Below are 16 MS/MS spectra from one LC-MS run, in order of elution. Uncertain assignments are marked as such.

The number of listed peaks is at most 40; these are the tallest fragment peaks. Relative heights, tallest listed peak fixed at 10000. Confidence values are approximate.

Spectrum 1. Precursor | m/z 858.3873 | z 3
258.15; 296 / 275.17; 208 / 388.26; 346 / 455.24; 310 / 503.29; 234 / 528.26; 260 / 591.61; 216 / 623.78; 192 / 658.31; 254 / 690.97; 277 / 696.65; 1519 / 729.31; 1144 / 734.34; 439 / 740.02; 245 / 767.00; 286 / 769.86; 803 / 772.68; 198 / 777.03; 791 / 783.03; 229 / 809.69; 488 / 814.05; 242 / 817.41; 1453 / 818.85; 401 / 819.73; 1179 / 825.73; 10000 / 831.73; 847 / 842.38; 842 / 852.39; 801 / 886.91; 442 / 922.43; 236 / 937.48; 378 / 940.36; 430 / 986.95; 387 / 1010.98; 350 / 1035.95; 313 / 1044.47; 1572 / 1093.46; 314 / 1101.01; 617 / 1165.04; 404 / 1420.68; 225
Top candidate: RTQS[Phospho]SGQDGRPQEEPHAEDLQK [65%] or RT[Phospho]QSSGQDGRPQEEPHAEDLQK [20%]
Protein's organism: Mus musculus
Peak labels (first sequence): [(275.17, "y2"), (388.26, "y3"), (503.29, "y4"), (937.48, "y8"), (1420.68, "y12"), (817.41, "y14(2+)"), (1010.98, "y18(2+)"), (772.68, "y20(3+)"), (940.36, "b8"), (818.85, "b14(2+)"), (1093.46, "b19(2+)"), (258.15, "y2-NH3"), (455.24, "b4-H3PO4"), (842.38, "b8-H3PO4"), (528.26, "b10-H3PO4(2+)"), (769.86, "b14-H3PO4(2+)"), (886.91, "b16-H3PO4(2+)"), (922.43, "b17-H3PO4(2+)"), (986.95, "b18-H3PO4(2+)"), (1044.47, "b19-H3PO4(2+)"), (1101.01, "b20-H3PO4(2+)"), (1165.04, "b21-H3PO4(2+)"), (825.73, "parent-H3PO4(3+)"), (852.39, "parent-H2O(3+)")]

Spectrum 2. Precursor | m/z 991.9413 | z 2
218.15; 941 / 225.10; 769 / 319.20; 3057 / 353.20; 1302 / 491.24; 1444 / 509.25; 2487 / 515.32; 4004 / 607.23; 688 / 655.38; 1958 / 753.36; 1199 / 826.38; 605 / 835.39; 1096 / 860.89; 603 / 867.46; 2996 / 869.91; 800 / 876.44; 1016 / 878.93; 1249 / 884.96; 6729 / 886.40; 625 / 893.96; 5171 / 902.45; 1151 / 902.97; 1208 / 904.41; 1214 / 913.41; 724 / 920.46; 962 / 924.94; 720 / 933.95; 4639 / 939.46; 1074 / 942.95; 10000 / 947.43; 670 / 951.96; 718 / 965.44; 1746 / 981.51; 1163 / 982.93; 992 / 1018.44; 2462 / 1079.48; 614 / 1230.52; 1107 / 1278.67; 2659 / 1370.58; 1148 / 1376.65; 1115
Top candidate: KSHSS[Phospho]PSLNPDAS[Phospho]PVTAK [90%] or KSHS[Phospho]SPSLNPDAS[Phospho]PVTAK [10%]
Formula: C77H129N23O34P2; Explained intensity: 64%; Protein's organism: Mus musculus; Order taken from the database: K1-H3, S4-S5, P6-L8, P10-D11, A12-S13, P14-V15, A17-K18
Peak labels (first sequence): [(218.15, "y2"), (319.20, "y3"), (515.32, "y5"), (753.36, "y7"), (965.44, "y9"), (1079.48, "y10"), (1376.65, "y13"), (353.20, "b3"), (607.23, "b5"), (904.41, "b8"), (1018.44, "b9"), (1230.52, "b11"), (655.38, "y7-H3PO4"), (867.46, "y9-H3PO4"), (947.43, "y9-H2O"), (981.51, "y10-H3PO4"), (1278.67, "y13-H3PO4"), (835.39, "y16-H3PO4(2+)"), (509.25, "b5-H3PO4"), (886.40, "b8-H2O"), (920.46, "b9-H3PO4"), (1370.58, "b13-H3PO4"), (869.91, "b17-H3PO4(2+)"), (942.95, "parent-H3PO4(2+)"), (982.93, "parent-H2O(2+)"), (225.10, "internal SH")]

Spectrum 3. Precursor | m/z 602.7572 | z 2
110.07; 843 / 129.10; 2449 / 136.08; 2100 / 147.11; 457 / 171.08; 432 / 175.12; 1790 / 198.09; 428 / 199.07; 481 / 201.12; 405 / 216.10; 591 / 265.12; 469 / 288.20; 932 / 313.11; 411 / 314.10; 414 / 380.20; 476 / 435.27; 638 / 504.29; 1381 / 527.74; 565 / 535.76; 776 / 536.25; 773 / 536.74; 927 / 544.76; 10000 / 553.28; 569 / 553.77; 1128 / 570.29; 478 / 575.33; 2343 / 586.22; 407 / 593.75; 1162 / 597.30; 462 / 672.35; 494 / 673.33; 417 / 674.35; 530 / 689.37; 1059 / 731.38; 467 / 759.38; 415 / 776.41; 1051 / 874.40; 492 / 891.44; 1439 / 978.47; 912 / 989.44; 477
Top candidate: QSDSNAS[Phospho]FLR [99%]
Formula: C46H74N15O21P; Explained intensity: 39%; Order taken from the database: Q1-S2, D3-S7
Peak labels: [(175.12, "y1"), (288.20, "y2"), (435.27, "y3"), (216.10, "b2"), (504.29, "y4-H3PO4"), (575.33, "y5-H3PO4"), (689.37, "y6-H3PO4"), (776.41, "y7-H3PO4"), (891.44, "y8-H3PO4"), (978.47, "y9-H3PO4"), (198.09, "b2-H2O"), (199.07, "b2-NH3"), (313.11, "b3-H2O"), (314.10, "b3-NH3"), (586.22, "b6-NH3"), (553.77, "parent-H3PO4(2+)"), (593.75, "parent-H2O(2+)")]

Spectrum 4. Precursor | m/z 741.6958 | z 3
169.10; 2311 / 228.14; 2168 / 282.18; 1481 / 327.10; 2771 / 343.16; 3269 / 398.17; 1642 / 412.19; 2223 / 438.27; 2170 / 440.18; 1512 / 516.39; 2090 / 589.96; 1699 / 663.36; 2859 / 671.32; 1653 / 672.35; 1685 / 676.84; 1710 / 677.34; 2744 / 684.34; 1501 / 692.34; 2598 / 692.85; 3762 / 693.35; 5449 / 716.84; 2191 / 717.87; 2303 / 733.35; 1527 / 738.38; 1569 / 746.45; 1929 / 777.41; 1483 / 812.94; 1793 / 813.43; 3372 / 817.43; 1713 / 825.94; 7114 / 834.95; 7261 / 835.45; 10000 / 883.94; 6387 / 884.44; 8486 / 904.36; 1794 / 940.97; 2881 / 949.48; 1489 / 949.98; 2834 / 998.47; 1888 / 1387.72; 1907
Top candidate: GGIDNPAITS[Phospho]DQEVDDKKIK [75%] or GGIDNPAIT[Phospho]SDQEVDDKKIK [15%]
Protein's organism: Mus musculus
Peak labels (first sequence): [(516.39, "y4"), (746.45, "y6"), (883.94, "y15(2+)"), (998.47, "y17(2+)"), (228.14, "b3"), (343.16, "b4"), (738.38, "b8"), (1387.72, "y12-H3PO4"), (834.95, "y15-H3PO4(2+)"), (949.48, "y17-H3PO4(2+)"), (440.18, "b5-NH3"), (282.18, "internal PAI"), (398.17, "internal DNPA"), (835.45, "y15-H3PO4(2+) iso1"), (884.44, "y15(2+) iso1"), (949.98, "y17-H3PO4(2+) iso1")]

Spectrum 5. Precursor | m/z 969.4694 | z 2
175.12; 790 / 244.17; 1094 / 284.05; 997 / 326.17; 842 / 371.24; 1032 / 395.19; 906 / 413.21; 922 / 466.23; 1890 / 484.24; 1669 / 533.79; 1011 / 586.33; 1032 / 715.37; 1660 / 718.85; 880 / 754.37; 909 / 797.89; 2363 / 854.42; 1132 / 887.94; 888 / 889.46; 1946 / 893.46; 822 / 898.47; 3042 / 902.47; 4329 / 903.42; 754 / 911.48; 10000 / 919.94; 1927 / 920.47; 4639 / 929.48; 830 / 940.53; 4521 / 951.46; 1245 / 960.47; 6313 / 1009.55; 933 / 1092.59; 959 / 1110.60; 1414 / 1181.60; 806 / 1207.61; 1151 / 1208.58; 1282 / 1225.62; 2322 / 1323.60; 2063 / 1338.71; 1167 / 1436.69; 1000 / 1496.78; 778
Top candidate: ETISAIDTS[Phospho]PKENTPVR [98%]
Formula: C78H133N22O33P; Explained intensity: 53%; Protein's organism: Mus musculus; Order taken from the database: E1-T2, T8-S9, P10-K11, N13-T14, P15-V16
Peak labels: [(175.12, "y1"), (371.24, "y3"), (586.33, "y5"), (715.37, "y6"), (940.53, "y8"), (1208.58, "y10"), (1323.60, "y11"), (1436.69, "y12"), (718.85, "y12(2+)"), (754.37, "y13(2+)"), (797.89, "y14(2+)"), (854.42, "y15(2+)"), (1009.55, "y9-H3PO4"), (1110.60, "y10-H3PO4"), (1225.62, "y11-H3PO4"), (1338.71, "y12-H3PO4"), (1496.78, "y14-H3PO4"), (326.17, "b3-H2O"), (413.21, "b4-H2O"), (484.24, "b5-H2O"), (920.47, "parent-H3PO4(2+)"), (960.47, "parent-H2O(2+)")]

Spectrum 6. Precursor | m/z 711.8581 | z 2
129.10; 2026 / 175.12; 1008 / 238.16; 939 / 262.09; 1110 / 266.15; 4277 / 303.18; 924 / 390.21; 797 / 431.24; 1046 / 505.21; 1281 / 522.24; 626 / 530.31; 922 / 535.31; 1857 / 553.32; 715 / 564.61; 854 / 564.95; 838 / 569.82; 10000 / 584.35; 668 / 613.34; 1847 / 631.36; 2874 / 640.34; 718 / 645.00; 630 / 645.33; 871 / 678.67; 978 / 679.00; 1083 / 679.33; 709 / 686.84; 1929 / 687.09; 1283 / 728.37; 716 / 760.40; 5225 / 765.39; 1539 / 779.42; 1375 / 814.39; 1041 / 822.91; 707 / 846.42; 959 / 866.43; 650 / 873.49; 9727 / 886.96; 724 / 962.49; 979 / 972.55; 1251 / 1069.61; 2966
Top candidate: VSS[Phospho]PVLETVQQR [95%]
Formula: C57H100N17O23P; Explained intensity: 53%; Protein's organism: Mus musculus; Order taken from the database: V1-S3
Peak labels: [(175.12, "y1"), (303.18, "y2"), (431.24, "y3"), (530.31, "y4"), (631.36, "y5"), (760.40, "y6"), (873.49, "y7"), (972.55, "y8"), (1069.61, "y9"), (535.31, "y9(2+)"), (569.82, "y10-H3PO4(2+)")]

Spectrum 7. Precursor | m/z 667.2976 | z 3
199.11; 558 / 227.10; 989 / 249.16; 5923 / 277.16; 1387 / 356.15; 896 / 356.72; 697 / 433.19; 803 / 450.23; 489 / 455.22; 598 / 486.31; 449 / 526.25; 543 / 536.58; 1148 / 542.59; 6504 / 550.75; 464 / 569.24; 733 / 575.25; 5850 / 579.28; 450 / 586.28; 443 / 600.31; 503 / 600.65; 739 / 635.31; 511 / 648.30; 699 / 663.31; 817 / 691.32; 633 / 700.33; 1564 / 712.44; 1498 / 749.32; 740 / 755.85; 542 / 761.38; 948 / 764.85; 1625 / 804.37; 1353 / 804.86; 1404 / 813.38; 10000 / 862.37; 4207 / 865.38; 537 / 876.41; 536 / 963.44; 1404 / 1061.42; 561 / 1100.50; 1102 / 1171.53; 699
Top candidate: YLPEEVAHSDIS[Phospho]ETSSR [98%]
Formula: C81H127N22O35P; Explained intensity: 71%; Protein's organism: Mus musculus; Order taken from the database: Y1-L2, P3-E4, E5-H8, S9-S12, T14-R17
Peak labels: [(450.23, "y4"), (579.28, "y5"), (1061.42, "y9"), (749.32, "y13(2+)"), (862.37, "y15(2+)"), (575.25, "y15(3+)"), (277.16, "b2"), (648.30, "y6-H3PO4"), (761.38, "y7-H3PO4"), (876.41, "y8-H3PO4"), (963.44, "y9-H3PO4"), (1100.50, "y10-H3PO4"), (550.75, "y10-H3PO4(2+)"), (1171.53, "y11-H3PO4"), (586.28, "y11-H3PO4(2+)"), (700.33, "y13-H3PO4(2+)"), (764.85, "y14-H3PO4(2+)"), (813.38, "y15-H3PO4(2+)"), (249.16, "a2"), (199.11, "internal PE-CO"), (227.10, "internal PE"), (356.15, "internal PEE"), (455.22, "internal PEEV"), (526.25, "internal PEEVA"), (663.31, "internal PEEVAH")]

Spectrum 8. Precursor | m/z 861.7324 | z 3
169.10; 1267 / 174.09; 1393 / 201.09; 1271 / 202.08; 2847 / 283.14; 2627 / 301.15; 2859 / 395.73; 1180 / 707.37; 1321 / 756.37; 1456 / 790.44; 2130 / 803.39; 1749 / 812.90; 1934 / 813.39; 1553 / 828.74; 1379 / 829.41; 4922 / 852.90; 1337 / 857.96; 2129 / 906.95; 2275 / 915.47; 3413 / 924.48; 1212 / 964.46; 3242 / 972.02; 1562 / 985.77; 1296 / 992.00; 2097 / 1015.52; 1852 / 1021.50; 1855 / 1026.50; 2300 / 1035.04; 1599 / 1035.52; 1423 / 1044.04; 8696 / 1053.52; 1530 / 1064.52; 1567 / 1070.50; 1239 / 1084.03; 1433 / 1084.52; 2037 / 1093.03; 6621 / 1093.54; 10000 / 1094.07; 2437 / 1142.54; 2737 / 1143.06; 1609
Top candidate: NSVGSLDSTIEGSVIS[Phospho]S[Phospho]PRPHQR [45%] or NSVGSLDSTIEGS[Phospho]VISS[Phospho]PRPHQR [35%]
Protein's organism: Mus musculus
Peak labels (first sequence): [(790.44, "y6"), (395.73, "y6(2+)"), (202.08, "b2"), (301.15, "b3"), (756.37, "y13-H3PO4(2+)"), (812.90, "y14-H3PO4(2+)"), (906.95, "y16-H3PO4(2+)"), (964.46, "y17-H3PO4(2+)"), (1064.52, "y19-H3PO4(2+)"), (1093.03, "y20-H3PO4(2+)"), (283.14, "b3-H2O"), (1142.54, "b12-H2O"), (174.09, "a2")]

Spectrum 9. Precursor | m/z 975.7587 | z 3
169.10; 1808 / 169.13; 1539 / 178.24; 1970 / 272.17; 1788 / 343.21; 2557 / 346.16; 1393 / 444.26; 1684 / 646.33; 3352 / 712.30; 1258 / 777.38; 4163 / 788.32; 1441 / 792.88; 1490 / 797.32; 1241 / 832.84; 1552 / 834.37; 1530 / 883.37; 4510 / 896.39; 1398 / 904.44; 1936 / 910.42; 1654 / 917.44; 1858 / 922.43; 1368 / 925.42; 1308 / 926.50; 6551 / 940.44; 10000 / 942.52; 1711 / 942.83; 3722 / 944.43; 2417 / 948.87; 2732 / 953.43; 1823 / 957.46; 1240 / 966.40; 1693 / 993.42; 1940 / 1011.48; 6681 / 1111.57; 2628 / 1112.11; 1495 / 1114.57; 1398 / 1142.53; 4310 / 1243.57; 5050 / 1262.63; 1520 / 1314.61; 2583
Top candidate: AHHPLSGS[Phospho]PEENSSTATMAYMMATPAR [55%] or AHHPLS[Phospho]GSPEENSSTATMAYMMATPAR [15%] or AHHPLSGSPEENS[Phospho]STATMAYMMATPAR [10%]
Protein's organism: Mus musculus
Peak labels (first sequence): [(343.21, "y3"), (444.26, "y4"), (646.33, "y6"), (777.38, "y7"), (940.44, "y8"), (1011.48, "y9"), (1142.53, "y10"), (1243.57, "y11"), (1314.61, "y12"), (346.16, "b3"), (712.30, "b13(2+)"), (993.42, "b19(2+)"), (922.43, "y8-H2O"), (797.32, "b15-H2O(2+)"), (792.88, "b16-H3PO4(2+)"), (832.84, "b16-H2O(2+)"), (883.37, "b17-H2O(2+)"), (948.87, "b18-H2O(2+)"), (944.43, "b19-H3PO4(2+)"), (169.10, "internal PA")]

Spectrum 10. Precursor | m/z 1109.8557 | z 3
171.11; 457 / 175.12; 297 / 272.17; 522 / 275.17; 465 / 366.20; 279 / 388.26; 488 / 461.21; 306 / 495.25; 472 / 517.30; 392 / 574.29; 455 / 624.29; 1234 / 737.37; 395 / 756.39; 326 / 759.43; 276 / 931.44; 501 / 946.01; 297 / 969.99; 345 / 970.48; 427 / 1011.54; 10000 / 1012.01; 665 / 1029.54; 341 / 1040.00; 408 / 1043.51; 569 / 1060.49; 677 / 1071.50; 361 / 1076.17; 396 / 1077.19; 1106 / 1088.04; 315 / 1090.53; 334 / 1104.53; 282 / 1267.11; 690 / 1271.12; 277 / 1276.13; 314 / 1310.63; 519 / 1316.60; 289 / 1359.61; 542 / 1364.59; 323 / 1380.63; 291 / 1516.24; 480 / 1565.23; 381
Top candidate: TPPSNLSPIEDAS[Phospho]PTEELRQAAEMEELHR [55%] or TPPSNLS[Phospho]PIEDASPTEELRQAAEMEELHR [5%]
Peak labels (first sequence): [(175.12, "y1"), (969.99, "y16(2+)"), (1359.61, "y23(2+)"), (1565.23, "y27(2+)"), (1040.00, "y18-H3PO4(2+)"), (1267.11, "y22-H3PO4(2+)"), (1310.63, "y23-H3PO4(2+)"), (1516.24, "y27-H3PO4(2+)"), (171.11, "a2"), (1077.19, "parent-H3PO4(3+)")]

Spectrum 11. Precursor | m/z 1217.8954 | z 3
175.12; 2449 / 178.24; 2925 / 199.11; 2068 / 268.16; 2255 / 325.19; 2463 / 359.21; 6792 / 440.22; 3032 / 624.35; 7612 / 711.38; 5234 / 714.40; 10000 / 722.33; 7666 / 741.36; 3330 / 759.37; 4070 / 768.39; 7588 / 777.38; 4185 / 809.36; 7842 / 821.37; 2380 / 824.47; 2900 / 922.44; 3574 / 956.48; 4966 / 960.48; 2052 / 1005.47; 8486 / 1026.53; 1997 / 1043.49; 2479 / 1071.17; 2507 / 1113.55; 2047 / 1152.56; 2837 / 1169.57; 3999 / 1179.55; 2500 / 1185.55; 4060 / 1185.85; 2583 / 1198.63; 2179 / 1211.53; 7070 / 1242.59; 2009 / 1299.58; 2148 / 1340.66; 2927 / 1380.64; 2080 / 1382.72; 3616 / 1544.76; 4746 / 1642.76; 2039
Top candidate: SSPGLYTAPVQDSLQPTAVS[Phospho]PTYSSDISPVS[Phospho]PSR [85%]
Formula: C152H241N39O61P2; Explained intensity: 56%; Protein's organism: Mus musculus; Order taken from the database: S1-A8, P9-Q15, P16-Y23, S24-D26, P29-S31, P32-S33
Peak labels: [(175.12, "y1"), (359.21, "y3"), (722.33, "y6"), (809.36, "y7"), (922.44, "y8"), (1211.53, "y11"), (777.38, "b8"), (1544.76, "b15"), (624.35, "y6-H3PO4"), (711.38, "y7-H3PO4"), (824.47, "y8-H3PO4"), (1026.53, "y10-H3PO4"), (1113.55, "y11-H3PO4"), (821.37, "y15-H3PO4(2+)"), (1005.47, "y19-H3PO4(2+)"), (759.37, "b8-H2O"), (199.11, "internal PT"), (268.16, "internal PGL"), (325.19, "internal PVQ"), (440.22, "internal PVQD")]

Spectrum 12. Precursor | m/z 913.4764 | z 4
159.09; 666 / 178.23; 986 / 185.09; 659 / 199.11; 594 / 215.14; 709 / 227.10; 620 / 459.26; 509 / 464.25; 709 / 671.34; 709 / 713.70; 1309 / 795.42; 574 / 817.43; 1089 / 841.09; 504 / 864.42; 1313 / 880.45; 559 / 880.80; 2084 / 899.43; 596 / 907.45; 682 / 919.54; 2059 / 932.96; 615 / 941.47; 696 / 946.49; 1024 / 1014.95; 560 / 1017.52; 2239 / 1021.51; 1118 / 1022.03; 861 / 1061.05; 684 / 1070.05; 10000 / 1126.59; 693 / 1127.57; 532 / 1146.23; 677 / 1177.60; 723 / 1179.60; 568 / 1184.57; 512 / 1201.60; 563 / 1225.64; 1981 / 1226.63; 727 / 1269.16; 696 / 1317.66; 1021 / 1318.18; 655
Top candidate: KVIS[Phospho]PPPFAPSPTLPPAFHPEEFLDEDLKVAGK [90%]
Formula: C169H257N38O50P; Explained intensity: 58%; Protein's organism: Mus musculus; Order taken from the database: K1-F8, P12-T13, P15-H19, P20-K33
Peak labels: [(795.42, "y14(2+)"), (1070.05, "y19(2+)"), (713.70, "y19(3+)"), (1126.59, "y20(2+)"), (1225.64, "y22(2+)"), (817.43, "y22(3+)"), (1269.16, "y23(2+)"), (946.49, "b8"), (1017.52, "b9"), (1201.60, "b11"), (1061.05, "y19-H2O(2+)"), (919.54, "b9-H3PO4"), (185.09, "internal PS"), (199.11, "internal PT"), (215.14, "internal TL"), (227.10, "internal PE")]

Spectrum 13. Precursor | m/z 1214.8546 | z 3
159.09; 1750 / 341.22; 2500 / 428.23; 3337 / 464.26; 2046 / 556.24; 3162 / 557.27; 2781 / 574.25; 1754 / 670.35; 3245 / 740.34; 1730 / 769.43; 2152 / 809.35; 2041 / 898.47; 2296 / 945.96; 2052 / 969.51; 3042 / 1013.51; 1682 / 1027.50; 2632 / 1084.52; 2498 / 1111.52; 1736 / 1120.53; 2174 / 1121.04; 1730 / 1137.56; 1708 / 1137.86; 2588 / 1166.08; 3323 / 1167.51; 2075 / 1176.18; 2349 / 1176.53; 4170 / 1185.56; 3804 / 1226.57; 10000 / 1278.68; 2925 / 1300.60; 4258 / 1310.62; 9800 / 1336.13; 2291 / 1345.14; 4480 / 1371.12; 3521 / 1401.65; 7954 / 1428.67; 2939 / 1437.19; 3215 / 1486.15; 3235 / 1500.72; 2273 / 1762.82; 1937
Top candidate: TTS[Phospho]TSNPSS[Phospho]PAPDWYKDFVTDTDAEVLEHSGK [30%] or TTSTS[Phospho]NPSS[Phospho]PAPDWYKDFVTDTDAEVLEHSGK [25%] or TT[Phospho]STSNPSS[Phospho]PAPDWYKDFVTDTDAEVLEHSGK [15%] or TTST[Phospho]SNPSS[Phospho]PAPDWYKDFVTDTDAEVLEHSGK [15%]
Protein's organism: Mus musculus
Peak labels (first sequence): [(428.23, "y4"), (557.27, "y5"), (670.35, "y6"), (769.43, "y7"), (898.47, "y8"), (969.51, "y9"), (1084.52, "y10"), (1185.56, "y11"), (1300.60, "y12"), (1401.65, "y13"), (1500.72, "y14"), (1762.82, "y16"), (945.96, "y17(2+)"), (1027.50, "y18(2+)"), (1120.53, "y19(2+)"), (1226.57, "y21(2+)"), (1310.62, "y23(2+)"), (1486.15, "y26(2+)"), (1111.52, "y19-H2O(2+)"), (1345.14, "y24-H3PO4(2+)"), (1437.19, "y26-H3PO4(2+)"), (574.25, "b6-H3PO4"), (159.09, "Imm-W")]

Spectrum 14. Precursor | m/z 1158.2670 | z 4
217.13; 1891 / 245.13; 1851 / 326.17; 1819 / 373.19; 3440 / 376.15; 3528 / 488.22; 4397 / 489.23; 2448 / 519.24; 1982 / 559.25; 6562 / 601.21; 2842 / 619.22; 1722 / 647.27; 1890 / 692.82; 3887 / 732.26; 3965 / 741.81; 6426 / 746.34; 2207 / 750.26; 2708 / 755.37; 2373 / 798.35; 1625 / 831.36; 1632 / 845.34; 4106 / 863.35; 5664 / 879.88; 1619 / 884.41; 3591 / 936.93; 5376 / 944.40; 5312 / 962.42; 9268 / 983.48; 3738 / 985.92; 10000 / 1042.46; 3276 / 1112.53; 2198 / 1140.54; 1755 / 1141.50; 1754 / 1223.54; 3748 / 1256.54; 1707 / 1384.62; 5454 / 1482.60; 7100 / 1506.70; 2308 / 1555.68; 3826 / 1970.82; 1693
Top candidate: SESGEEMLVPFQDAPVEVEENTELPDYLPEDES[Phospho]PTKEQDK [85%] or SESGEEMLVPFQDAPVEVEENTELPDYLPEDESPT[Phospho]KEQDK [5%]
Formula: C195H298N45O81PS; Explained intensity: 82%; Protein's organism: Mus musculus; Order taken from the database: S1-E6, P10-A14, P15-E23, P25-D26, P29-K36, E37-K40
Peak labels (first sequence): [(519.24, "y4"), (1482.60, "y12"), (741.81, "y12(2+)"), (798.35, "y13(2+)"), (879.88, "y14(2+)"), (1970.82, "y16"), (985.92, "y16(2+)"), (1042.46, "y17(2+)"), (1555.68, "y26(2+)"), (1223.54, "y31(3+)"), (619.22, "b6"), (750.26, "b7"), (863.35, "b8"), (962.42, "b9"), (1384.62, "y12-H3PO4"), (692.82, "y12-H3PO4(2+)"), (936.93, "y16-H3PO4(2+)"), (1506.70, "y26-H3PO4(2+)"), (601.21, "b6-H2O"), (732.26, "b7-H2O"), (845.34, "b8-H2O"), (944.40, "b9-H2O"), (217.13, "internal PF-CO"), (245.13, "internal PF"), (326.17, "internal PVE"), (373.19, "internal PFQ"), (376.15, "internal PDY"), (488.22, "internal PFQD"), (559.25, "internal PFQDA")]

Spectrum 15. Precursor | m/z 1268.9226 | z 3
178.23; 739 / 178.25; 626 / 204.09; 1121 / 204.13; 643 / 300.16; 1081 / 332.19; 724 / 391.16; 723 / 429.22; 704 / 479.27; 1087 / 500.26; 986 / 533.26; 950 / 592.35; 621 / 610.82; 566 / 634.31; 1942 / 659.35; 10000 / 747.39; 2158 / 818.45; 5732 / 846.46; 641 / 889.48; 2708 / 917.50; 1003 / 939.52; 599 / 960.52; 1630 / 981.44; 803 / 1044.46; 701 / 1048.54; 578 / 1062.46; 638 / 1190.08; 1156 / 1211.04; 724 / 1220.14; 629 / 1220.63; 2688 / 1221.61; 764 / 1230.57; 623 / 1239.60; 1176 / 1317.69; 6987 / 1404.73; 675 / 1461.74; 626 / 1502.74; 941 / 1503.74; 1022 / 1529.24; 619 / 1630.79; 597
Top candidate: IADFGFSNEFTVGNKLDT[Phospho]FC[Carbamidomethyl]GSPPYAAPELFQGK [75%] or IADFGFSNEFTVGNKLDTFC[Carbamidomethyl]GS[Phospho]PPYAAPELFQGK [5%] or IADFGFSNEFT[Phospho]VGNKLDTFC[Carbamidomethyl]GSPPYAAPELFQGK [5%]
Protein's organism: Mus musculus
Peak labels (first sequence): [(204.13, "y2"), (332.19, "y3"), (479.27, "y4"), (592.35, "y5"), (818.45, "y7"), (889.48, "y8"), (960.52, "y9"), (1220.63, "y11"), (610.82, "y11(2+)"), (1317.69, "y12"), (659.35, "y12(2+)"), (1404.73, "y13"), (1461.74, "y14"), (300.16, "b3"), (981.44, "b9"), (1190.08, "y22-H3PO4(2+)"), (1230.57, "y22-NH3(2+)"), (1239.60, "y23-H3PO4(2+)"), (1630.79, "y30-H3PO4(2+)"), (429.22, "b4-H2O"), (391.16, "internal NEF"), (500.26, "internal PPYAA")]

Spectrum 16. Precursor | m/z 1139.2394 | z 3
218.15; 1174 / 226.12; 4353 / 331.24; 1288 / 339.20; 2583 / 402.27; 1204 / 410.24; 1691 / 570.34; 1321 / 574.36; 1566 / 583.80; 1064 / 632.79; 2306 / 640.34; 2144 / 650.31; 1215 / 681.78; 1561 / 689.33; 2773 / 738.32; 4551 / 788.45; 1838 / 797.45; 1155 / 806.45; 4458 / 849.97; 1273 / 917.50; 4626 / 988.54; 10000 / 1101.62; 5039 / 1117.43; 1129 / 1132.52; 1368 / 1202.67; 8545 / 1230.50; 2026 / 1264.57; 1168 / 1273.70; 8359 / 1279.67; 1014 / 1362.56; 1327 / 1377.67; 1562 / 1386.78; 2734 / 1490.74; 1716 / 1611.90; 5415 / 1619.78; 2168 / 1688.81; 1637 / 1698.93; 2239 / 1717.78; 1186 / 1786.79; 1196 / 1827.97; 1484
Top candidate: RLSNVSS[Phospho]S[Phospho]GSINLLESPQLATLAEDVTAALAK [25%] or RLSNVS[Phospho]S[Phospho]SGSINLLESPQLATLAEDVTAALAK [15%] or RLSNVS[Phospho]SS[Phospho]GSINLLESPQLATLAEDVTAALAK [15%] or RLSNVSSS[Phospho]GS[Phospho]INLLESPQLATLAEDVTAALAK [15%]
Peak labels (first sequence): [(218.15, "y2"), (331.24, "y3"), (402.27, "y4"), (574.36, "y6"), (788.45, "y8"), (917.50, "y9"), (988.54, "y10"), (1101.62, "y11"), (1202.67, "y12"), (1273.70, "y13"), (1386.78, "y14"), (1611.90, "y16"), (806.45, "y16(2+)"), (1698.93, "y17"), (849.97, "y17(2+)"), (1827.97, "y18"), (570.34, "b5"), (1362.56, "b12"), (681.78, "b12(2+)"), (738.32, "b13(2+)"), (1717.78, "b15"), (797.45, "y16-H2O(2+)"), (640.34, "b6-NH3"), (1230.50, "b11-H2O"), (1264.57, "b12-H3PO4"), (632.79, "b12-H3PO4(2+)"), (1377.67, "b13-H3PO4"), (689.33, "b13-H3PO4(2+)"), (1490.74, "b14-H3PO4"), (1619.78, "b15-H3PO4"), (1786.79, "b16-H2O"), (226.12, "internal PQ"), (339.20, "internal PQL"), (410.24, "internal PQLA")]

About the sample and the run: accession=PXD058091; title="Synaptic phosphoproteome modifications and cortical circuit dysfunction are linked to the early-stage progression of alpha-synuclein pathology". organism=Mus musculus. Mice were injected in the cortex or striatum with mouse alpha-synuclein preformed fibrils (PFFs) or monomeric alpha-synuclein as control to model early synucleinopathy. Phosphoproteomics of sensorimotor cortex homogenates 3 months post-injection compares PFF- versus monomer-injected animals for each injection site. Sample conditions: strain: C57; material: sensorimotor cortex homogenate; treatment: alpha-synuclein preformed fibrils; time: 3 months post-injection; extract: phosphopeptide enrichment (PolyMAC). Protease used: trypsin. MS2 spectra: HCD, acquired on Orbitrap Fusion Lumos.